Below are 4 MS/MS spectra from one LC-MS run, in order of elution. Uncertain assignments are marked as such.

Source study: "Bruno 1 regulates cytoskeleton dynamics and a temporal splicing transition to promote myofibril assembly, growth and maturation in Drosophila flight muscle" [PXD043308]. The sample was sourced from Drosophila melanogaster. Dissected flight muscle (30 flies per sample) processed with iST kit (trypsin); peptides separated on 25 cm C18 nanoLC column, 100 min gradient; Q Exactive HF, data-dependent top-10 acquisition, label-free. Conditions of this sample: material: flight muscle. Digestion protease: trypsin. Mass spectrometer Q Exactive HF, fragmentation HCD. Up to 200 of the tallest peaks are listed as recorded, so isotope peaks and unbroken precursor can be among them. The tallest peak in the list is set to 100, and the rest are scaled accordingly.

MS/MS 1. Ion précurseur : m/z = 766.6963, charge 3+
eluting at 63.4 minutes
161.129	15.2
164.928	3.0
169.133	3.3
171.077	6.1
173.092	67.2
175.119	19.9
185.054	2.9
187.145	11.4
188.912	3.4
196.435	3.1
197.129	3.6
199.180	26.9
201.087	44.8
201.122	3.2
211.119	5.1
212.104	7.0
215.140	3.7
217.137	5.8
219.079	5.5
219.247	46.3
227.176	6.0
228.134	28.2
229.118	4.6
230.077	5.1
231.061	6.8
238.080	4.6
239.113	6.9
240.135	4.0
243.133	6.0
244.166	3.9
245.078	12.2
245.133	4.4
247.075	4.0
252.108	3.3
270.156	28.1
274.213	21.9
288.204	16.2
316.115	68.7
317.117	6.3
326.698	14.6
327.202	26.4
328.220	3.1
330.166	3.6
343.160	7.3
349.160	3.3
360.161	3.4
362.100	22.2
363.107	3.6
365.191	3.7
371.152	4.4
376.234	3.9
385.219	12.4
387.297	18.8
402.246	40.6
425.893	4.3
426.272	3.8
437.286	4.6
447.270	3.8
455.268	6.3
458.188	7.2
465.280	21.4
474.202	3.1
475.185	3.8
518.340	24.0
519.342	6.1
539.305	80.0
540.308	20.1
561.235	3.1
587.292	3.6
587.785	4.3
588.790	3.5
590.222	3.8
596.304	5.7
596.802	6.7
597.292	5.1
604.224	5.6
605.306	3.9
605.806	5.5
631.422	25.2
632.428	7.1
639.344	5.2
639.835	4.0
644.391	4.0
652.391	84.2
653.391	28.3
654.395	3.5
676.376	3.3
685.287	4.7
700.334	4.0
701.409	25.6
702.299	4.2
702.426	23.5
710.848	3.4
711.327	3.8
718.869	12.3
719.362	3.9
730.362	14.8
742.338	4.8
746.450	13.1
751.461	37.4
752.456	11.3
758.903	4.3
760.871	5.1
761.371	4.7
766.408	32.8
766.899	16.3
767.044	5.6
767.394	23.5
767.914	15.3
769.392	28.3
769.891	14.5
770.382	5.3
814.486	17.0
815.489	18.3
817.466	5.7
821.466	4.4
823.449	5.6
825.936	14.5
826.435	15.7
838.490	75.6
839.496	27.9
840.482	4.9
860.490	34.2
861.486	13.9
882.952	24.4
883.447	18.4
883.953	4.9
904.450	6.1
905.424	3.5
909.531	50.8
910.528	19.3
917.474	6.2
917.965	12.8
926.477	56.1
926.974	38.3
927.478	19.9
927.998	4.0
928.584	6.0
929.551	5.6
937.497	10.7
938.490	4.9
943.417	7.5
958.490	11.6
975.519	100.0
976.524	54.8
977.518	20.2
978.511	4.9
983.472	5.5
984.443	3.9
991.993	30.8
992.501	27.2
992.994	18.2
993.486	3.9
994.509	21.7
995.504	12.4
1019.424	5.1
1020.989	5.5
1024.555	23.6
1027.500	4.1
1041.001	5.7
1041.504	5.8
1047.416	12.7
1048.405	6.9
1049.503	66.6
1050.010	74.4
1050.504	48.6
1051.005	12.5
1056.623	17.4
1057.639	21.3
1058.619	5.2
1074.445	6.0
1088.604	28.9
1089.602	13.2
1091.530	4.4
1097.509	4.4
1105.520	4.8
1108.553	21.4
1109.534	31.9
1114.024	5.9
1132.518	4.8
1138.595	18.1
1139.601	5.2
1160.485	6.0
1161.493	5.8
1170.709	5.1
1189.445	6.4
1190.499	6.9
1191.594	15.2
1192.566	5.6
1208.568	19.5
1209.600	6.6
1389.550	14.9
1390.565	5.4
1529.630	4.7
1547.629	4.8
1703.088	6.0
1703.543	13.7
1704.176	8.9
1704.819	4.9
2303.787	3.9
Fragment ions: nothing assigned
Leading candidate: not identified
Precursor neutral mass: 2297.067 Da

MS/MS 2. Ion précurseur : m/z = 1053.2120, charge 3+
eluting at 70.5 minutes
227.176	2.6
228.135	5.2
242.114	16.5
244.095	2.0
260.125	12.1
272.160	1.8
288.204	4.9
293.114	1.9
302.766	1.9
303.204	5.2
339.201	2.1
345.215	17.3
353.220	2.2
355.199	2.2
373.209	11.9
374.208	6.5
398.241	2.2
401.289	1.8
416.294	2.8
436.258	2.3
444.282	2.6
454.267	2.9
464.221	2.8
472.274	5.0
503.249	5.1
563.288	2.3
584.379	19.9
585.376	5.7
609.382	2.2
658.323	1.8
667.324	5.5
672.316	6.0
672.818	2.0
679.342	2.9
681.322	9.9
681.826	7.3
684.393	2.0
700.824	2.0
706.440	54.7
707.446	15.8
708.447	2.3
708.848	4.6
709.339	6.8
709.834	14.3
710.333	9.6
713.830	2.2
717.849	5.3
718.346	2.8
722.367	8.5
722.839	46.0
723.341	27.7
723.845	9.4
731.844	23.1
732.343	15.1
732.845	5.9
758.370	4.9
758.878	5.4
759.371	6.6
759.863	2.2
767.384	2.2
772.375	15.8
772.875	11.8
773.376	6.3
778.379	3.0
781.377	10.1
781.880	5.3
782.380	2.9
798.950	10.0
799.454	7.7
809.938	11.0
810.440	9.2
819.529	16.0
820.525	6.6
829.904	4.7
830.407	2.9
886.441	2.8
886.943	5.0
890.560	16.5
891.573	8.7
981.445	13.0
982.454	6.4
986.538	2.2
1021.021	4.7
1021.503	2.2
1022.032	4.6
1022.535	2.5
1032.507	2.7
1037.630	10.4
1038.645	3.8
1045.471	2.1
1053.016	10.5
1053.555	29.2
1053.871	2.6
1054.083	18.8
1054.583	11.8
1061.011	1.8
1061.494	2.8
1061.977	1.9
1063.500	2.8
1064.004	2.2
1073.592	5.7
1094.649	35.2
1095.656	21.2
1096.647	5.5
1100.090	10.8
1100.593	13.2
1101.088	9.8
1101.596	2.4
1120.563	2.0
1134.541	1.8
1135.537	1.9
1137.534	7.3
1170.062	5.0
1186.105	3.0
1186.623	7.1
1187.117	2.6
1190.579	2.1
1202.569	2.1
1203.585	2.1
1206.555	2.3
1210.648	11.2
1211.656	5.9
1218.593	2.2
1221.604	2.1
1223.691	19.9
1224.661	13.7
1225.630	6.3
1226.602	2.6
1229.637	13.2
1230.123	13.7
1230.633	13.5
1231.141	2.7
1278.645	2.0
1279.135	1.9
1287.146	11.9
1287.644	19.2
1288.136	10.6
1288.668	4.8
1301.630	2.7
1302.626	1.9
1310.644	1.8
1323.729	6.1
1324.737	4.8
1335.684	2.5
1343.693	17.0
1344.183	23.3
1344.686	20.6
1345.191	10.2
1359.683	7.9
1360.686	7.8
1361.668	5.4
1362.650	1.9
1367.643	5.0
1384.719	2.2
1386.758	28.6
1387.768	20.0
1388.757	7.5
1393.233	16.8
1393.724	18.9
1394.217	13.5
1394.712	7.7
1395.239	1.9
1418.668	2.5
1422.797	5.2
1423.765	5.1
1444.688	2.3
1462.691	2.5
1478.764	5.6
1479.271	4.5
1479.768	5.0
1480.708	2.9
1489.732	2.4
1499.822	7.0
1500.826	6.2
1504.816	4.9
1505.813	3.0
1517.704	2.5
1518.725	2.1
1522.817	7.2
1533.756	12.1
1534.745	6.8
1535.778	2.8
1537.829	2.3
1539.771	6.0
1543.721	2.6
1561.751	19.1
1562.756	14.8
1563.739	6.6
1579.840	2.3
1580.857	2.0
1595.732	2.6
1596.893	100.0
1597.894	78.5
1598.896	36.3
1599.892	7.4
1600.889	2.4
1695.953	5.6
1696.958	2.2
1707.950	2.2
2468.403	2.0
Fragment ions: 288.204 y2, 401.289 y3, 609.382 y5, 706.440 y6, 819.529 y7, 890.560 y8, 1037.630 y9, 1094.649 y10, 1223.691 y11, 1386.758 y12, 1499.822 y13, 1596.893 y14, 798.950 y14(2+), 1695.953 y15, 1186.105 y22(2+), 1229.637 y23(2+), 1287.146 y24(2+), 1343.693 y25(2+), 1393.233 y26(2+), 260.125 b3, 373.209 b4, 472.274 b5, 981.445 b10, 1137.534 b12, 681.322 b14(2+), 1462.691 b15, 731.844 b15(2+), 1561.751 b16, 781.377 b16(2+), 829.904 b17(2+), 886.441 b18(2+), 1032.507 b20(2+), 1061.011 b21(2+), 1134.541 b22(2+), 1170.062 b23(2+), 1226.602 b24(2+), 1278.645 y24-NH3(2+), 1384.719 y26-NH3(2+), 242.114 b3-H2O, 355.199 b4-H2O, 454.267 b5-H2O, 1206.555 b13-H2O, 672.316 b14-H2O(2+), 1444.688 b15-H2O, 722.839 b15-H2O(2+), 1543.721 b16-H2O, 772.375 b16-H2O(2+), 345.215 a4, 444.282 a5, 1533.756 a16, 227.176 int. IL, 272.160 int. TGI, 293.114 int. YE, 374.208 int. PIY, 503.249 int. PIYE, 672.818 b14-H2O(2+) 13C, 681.826 b14(2+) 13C, 707.446 y6 13C, 708.447 y6 13C2, 723.341 b15-H2O(2+) 13C, 723.845 b15-H2O(2+) 13C2, 732.343 b15(2+) 13C, 732.845 b15(2+) 13C2, 772.875 b16-H2O(2+) 13C, 773.376 b16-H2O(2+) 13C2, 781.880 b16(2+) 13C, 782.380 b16(2+) 13C2, 799.454 y14(2+) 13C, 820.525 y7 13C, 830.407 b17(2+) 13C, 886.943 b18(2+) 13C, 982.454 b10 13C, 1095.656 y10 13C, 1287.644 y24(2+) 13C, 1288.136 y24(2+) 13C2, 1344.183 y25(2+) 13C, 1344.686 y25(2+) 13C2, 1345.191 y25(2+) 13C3, 1387.768 y12 13C, 1393.724 y26(2+) 13C, 1394.217 y26(2+) 13C2, 1394.712 y26(2+) 13C3, 1500.826 y13 13C, 1562.756 b16 13C, 1597.894 y14 13C, 1598.896 y14 13C2, 1599.892 y14 13C3, 1696.958 y15 13C
Leading candidate: TTGIVLDSGDGVSHTVPIYEGFALPHAILR + a sodium ion in place of a proton (+21.982 Da) (site open) (fairly confident)
Protein: Actin, indirect flight muscle (Act88F, P83967); Precursor neutral mass: 3156.614 Da

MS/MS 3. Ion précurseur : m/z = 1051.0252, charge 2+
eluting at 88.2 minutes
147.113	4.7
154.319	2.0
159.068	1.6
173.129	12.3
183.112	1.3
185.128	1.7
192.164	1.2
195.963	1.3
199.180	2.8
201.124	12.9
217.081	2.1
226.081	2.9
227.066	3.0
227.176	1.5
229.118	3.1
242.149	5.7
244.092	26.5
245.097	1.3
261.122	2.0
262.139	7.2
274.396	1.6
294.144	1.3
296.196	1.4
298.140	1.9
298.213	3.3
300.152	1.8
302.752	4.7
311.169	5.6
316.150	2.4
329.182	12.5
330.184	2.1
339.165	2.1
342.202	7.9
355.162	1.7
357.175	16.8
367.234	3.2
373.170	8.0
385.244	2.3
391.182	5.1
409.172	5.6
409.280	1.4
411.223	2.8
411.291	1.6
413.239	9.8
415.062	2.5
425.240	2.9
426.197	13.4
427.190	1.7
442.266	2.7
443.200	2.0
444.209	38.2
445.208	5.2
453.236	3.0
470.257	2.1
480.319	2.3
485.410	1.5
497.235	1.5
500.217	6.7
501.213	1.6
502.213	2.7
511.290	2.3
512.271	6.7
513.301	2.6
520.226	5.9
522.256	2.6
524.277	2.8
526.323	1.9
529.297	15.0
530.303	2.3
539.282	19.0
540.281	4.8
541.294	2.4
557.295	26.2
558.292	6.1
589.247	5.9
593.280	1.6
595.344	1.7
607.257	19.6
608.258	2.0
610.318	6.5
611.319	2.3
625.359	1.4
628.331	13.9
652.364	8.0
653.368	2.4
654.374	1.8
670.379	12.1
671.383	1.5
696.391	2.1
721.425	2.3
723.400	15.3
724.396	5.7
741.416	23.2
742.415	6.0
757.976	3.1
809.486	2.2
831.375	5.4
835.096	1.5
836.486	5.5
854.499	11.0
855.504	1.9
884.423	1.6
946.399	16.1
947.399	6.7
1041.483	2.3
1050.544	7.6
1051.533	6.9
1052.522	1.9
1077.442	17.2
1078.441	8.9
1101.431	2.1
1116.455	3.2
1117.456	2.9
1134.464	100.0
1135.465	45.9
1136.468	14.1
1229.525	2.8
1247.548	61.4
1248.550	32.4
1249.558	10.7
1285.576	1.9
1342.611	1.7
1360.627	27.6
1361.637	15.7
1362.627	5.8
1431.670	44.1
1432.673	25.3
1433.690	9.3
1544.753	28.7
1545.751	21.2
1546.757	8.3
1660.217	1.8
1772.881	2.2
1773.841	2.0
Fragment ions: 147.113 y1, 262.139 y2, 391.182 y3, 520.226 y4, 607.257 y5, 831.375 y7, 946.399 y8, 1077.442 y9, 1134.464 y10, 1247.548 y11, 1360.627 y12, 1431.670 y13, 1544.753 y14, 201.124 b2, 329.182 b3, 444.209 b4, 557.295 b5, 670.379 b6, 741.416 b7, 854.499 b8, 373.170 y3-H2O, 502.213 y4-H2O, 589.247 y5-H2O, 1116.455 y10-H2O, 1342.611 y12-H2O, 183.112 b2-H2O, 311.169 b3-H2O, 426.197 b4-H2O, 539.282 b5-H2O, 652.364 b6-H2O, 723.400 b7-H2O, 836.486 b8-H2O, 173.129 a2, 529.297 a5, 185.128 int. IA, 199.180 int. II-CO, 217.081 int. SE, 227.066 int. DE(-h2o), 227.176 int. II, 229.118 int. DI, 242.149 int. LQ, 244.092 int. QD, 298.213 int. IIA, 342.202 int. DII, 357.175 int. LQD, 413.239 int. DIIA, 245.097 int. QD 13C, 330.184 b3 13C, 445.208 b4 13C, 530.303 a5 13C, 540.281 b5-H2O 13C, 608.258 y5 13C, 653.368 b6-H2O 13C, 654.374 b6-H2O 13C2, 671.383 b6 13C, 742.415 b7 13C, 855.504 b8 13C, 947.399 y8 13C, 1078.441 y9 13C, 1117.456 y10-H2O 13C, 1135.465 y10 13C, 1136.468 y10 13C2, 1248.550 y11 13C, 1249.558 y11 13C2, 1361.637 y12 13C, 1432.673 y13 13C, 1545.751 y14 13C, 1546.757 y14 13C2
Leading candidate: SLQDIIAILGMDE(-h2o)LSEEDK (tentative); or SLQDIIAILGMD(-h2o)ELSEEDK (tentative)
Precursor neutral mass: 2100.036 Da

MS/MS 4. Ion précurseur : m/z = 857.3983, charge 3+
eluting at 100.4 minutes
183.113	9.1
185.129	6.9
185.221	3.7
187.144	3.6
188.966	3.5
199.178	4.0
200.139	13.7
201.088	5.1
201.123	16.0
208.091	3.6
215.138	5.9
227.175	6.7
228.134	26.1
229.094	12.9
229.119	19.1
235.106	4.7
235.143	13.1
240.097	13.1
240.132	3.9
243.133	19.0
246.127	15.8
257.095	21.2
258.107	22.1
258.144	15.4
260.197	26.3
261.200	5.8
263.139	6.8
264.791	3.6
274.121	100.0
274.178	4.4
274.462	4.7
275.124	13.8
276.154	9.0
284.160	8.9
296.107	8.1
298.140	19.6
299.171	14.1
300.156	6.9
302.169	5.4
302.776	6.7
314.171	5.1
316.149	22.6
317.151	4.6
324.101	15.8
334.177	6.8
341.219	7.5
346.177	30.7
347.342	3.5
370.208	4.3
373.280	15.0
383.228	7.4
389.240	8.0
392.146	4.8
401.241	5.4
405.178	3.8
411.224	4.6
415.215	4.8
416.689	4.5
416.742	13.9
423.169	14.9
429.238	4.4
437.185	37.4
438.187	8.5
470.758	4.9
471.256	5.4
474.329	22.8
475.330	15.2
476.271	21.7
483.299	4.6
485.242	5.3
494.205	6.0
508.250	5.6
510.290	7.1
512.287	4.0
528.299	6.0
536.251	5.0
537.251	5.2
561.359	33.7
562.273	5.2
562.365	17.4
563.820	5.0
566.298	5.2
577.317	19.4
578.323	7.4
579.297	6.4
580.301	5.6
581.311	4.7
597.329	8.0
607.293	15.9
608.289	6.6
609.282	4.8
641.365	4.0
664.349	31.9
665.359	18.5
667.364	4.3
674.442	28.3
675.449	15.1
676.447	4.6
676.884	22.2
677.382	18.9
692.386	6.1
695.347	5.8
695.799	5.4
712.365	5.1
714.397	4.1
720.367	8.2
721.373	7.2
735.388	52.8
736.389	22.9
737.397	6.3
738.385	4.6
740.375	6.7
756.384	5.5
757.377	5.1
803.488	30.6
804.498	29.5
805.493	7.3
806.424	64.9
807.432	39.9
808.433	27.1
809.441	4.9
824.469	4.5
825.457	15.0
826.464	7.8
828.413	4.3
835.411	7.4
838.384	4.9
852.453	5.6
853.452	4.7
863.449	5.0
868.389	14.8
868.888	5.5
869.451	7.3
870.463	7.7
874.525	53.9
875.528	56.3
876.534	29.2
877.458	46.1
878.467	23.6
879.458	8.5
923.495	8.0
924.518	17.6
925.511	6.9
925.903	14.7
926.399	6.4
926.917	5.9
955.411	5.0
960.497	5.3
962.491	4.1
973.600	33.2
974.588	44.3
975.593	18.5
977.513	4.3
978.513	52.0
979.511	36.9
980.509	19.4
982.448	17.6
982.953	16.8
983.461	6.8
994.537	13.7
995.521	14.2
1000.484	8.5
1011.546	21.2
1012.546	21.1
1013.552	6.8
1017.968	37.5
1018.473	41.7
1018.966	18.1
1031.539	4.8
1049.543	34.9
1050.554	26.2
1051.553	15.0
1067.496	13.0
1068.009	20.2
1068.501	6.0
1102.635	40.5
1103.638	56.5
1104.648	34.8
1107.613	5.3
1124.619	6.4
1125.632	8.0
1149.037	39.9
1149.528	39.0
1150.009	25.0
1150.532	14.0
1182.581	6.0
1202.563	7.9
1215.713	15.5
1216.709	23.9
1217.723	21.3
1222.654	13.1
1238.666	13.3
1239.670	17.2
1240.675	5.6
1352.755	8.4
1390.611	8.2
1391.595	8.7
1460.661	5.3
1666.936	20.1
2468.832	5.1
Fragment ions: 276.154 y2, 389.240 y3, 476.271 y4, 577.317 y5, 664.349 y6, 735.388 y7, 806.424 y8, 877.458 y9, 978.513 y10, 1049.543 y11, 868.389 y16(2+), 925.903 y17(2+), 982.448 y18(2+), 1017.968 y19(2+), 1067.496 y20(2+), 1149.037 y21(2+), 274.121 b2, 437.185 b3, 536.251 b4, 607.293 b5, 720.367 b6, 835.411 b7, 1390.611 b11, 258.144 y2-H2O, 960.497 y10-H2O, 1031.539 y11-H2O, 246.127 a2, 579.297 a5, 284.160 int. TSL-H2O, 300.156 int. ALD, 302.169 int. TSL, 334.177 int. YVA, 423.169 int. C(cam)YV, 494.205 int. C(cam)YVA, 275.124 b2 13C, 438.187 b3 13C, 578.323 y5 13C, 721.373 b6 13C, 736.389 y7 13C, 737.397 y7 13C2, 807.432 y8 13C, 808.433 y8 13C2, 809.441 y8 13C3, 868.888 y16(2+) 13C, 878.467 y9 13C, 926.399 y17(2+) 13C, 979.511 y10 13C, 980.509 y10 13C2, 982.953 y18(2+) 13C, 983.461 y18(2+) 13C2, 1018.473 y19(2+) 13C, 1018.966 y19(2+) 13C2, 1050.554 y11 13C, 1051.553 y11 13C2
Leading candidate: LC(cam)YVALDFEQEMATAAASTSLEK plus a sodium ion in place of a proton (+21.982 Da), site not determined (fairly confident)
Precursor neutral mass: 2569.173 Da